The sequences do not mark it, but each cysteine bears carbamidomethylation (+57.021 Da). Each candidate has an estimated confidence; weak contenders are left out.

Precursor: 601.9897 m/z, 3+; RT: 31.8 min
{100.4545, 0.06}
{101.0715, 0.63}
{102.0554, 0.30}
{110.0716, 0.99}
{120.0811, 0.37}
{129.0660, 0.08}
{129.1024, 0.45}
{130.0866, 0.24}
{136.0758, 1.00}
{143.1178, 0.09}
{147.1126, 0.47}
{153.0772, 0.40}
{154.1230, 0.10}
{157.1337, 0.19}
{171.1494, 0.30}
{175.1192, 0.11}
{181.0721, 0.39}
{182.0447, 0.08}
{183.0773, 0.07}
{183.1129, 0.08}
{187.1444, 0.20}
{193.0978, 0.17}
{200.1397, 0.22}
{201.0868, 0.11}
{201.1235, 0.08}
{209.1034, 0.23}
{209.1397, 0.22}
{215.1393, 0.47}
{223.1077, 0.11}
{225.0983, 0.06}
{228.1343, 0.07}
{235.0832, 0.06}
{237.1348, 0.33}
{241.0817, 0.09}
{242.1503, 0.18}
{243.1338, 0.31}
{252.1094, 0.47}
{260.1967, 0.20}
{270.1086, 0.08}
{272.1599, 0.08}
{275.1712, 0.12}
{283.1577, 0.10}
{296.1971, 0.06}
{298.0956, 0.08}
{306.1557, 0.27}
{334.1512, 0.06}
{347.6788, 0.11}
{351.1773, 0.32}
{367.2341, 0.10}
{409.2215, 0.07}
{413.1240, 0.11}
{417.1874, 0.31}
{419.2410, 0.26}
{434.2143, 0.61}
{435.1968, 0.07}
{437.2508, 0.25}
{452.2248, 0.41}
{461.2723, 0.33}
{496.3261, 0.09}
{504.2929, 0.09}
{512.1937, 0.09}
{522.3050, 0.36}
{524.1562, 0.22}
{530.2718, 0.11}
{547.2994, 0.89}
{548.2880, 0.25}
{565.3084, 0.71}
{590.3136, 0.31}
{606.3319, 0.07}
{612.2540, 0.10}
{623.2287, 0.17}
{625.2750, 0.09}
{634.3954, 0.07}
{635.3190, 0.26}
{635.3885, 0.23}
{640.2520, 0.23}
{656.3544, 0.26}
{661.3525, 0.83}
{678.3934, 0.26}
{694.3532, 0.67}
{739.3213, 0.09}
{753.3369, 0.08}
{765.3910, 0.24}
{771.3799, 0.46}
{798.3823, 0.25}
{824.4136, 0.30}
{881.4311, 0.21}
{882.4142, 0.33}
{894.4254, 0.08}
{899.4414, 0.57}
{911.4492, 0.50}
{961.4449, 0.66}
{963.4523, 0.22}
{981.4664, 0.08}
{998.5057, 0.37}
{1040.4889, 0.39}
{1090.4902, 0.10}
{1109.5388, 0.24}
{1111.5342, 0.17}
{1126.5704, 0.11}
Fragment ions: 147.1126 -> y1 +K, 260.1967 -> y2 +L, 496.3261 -> y4 +HV, 656.3544 -> y5 +C, 771.3799 -> y6 +D, 899.4414 -> y7 +Q, 998.5057 -> y8 +V, 1126.5704 -> y9 +Q, 181.0721 -> b1 +(+43.01)-H, 252.1094 -> b2 +A, 351.1773 -> b3 +V, 452.2248 -> b4 +T, 565.3084 -> b5 +L, 283.1577 -> b5++, 678.3934 -> b6 +L, 129.1024 -> y1-H2O, 130.0866 -> y1-NH3, 881.4311 -> y7-H2O, 882.4142 -> y7-NH3, 1109.5388 -> y9-NH3, 434.2143 -> b4-H2O, 547.2994 -> b5-H2O, 153.0772 -> a1, 272.1599 -> int(AVT), 413.1240 -> int(DCH), 512.1937 -> int(DCHV), 101.0715 -> imm(Q), 110.0716 -> imm(H)
Candidate: (+43.01)-HAVTLLQVQDCHVLK, 90%
Modifications: carbamylation on the N-terminus; Elemental formula: C78H130N24O23S; Monoisotopic mass: 1802.9461 Da; Mass error: +0.6 ppm; Cleavages seen: 13 of 14; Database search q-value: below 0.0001; Measured neutral mass: 1802.947 Da

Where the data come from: The sample material stems from Mus musculus. Conditions of this sample: strain: NIH3T3; material: cell lysate; extract: biotinylated 20(S)-hydroxycholesterol probe pulldown. Digestion: trypsin. The peptide ions were fragmented by HCD.